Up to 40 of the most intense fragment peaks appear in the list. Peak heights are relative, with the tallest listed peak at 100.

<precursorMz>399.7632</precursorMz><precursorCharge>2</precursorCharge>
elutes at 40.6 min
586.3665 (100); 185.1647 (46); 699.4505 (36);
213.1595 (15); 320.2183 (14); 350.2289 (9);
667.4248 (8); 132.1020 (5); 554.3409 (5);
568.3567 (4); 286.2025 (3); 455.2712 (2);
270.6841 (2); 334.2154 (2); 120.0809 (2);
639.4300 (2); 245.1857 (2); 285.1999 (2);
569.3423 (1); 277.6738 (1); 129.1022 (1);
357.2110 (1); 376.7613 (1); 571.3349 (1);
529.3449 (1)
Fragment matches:
  132.1020 y1 +I
  245.1857 y2 +L
  529.3449 y4 +RQ
  586.3665 y5 +G
  699.4505 y6 +L
  350.2289 y6++
  213.1595 b2 +VL
  554.3409 b5 +GRQ
  277.6738 b5++
  667.4248 b6 +L
  334.2154 b6++
  569.3423 y5-NH3
  185.1647 a2
  639.4300 a6
  455.2712 internal LGRQ
Assignment: VLGRQLI, confident
Chemical formula: C36H67N11O9
Explained intensity: 89%

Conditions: Sample conditions: run type: standard. Fragmentation by HCD. The peptides are synthetic standards.